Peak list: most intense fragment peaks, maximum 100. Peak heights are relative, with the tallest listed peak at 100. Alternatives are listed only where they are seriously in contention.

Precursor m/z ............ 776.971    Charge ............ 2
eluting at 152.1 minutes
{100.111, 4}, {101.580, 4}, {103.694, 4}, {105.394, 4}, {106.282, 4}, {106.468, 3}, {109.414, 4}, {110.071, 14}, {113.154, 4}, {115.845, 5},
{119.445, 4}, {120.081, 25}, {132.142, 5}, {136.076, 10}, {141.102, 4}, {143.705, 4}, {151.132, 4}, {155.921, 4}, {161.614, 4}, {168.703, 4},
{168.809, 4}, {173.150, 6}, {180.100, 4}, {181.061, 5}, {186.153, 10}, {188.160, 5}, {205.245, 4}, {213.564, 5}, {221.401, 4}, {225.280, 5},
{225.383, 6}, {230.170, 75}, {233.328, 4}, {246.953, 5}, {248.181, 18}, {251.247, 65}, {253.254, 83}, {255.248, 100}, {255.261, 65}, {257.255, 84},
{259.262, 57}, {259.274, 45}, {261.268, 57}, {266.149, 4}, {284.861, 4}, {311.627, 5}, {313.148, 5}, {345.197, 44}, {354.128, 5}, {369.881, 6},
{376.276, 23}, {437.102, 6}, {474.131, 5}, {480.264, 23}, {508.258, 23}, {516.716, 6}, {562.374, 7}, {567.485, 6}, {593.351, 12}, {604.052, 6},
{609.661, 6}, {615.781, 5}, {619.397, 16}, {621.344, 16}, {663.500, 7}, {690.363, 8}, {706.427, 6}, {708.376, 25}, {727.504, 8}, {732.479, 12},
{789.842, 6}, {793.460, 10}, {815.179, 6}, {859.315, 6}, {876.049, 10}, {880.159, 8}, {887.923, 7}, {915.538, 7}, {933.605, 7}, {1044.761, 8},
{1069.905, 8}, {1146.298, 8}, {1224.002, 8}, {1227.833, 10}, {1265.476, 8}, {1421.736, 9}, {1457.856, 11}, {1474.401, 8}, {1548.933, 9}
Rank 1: [TMT6plex]-DYISLLGSVK[TMT6plex] (0.99)
Mods: a TMT 6/10/11-plex tag on the N-terminus and a TMT 6/10/11-plex tag on K10
Calculated monoisotopic mass: 1551.9278 Da
Share of listed intensity explained: 23%
From protein: Sorting nexin-2 (MGAL_10B019760, A0A8B6DEG7)
Location: 402-411
Measured neutral mass: 1551.927 Da
Order not fixed by the main ion series: S8-V9
Matched peaks: 376.276 [y1], 562.374 [y3], 619.397 [y4], 732.479 [y5], 345.197 [b1], 508.258 [b2], 621.344 [b3], 708.376 [b4], 690.363 [b4-H2O], 480.264 [a2], 593.351 [a3], 136.076 [imm(Y)], 230.170 [intact tag]

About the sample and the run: The material is from Mytilus galloprovincialis. Sample conditions: material: oocytes; multiplexed conditions: seawater control, DMSO 1.5 M, ethylene glycol 1.5 M, each cryoprotectant with flash freezing or monitored slow freezing; fraction: 7. Proteins were proteolysed with trypsin. Data were collected on LTQ Orbitrap Elite.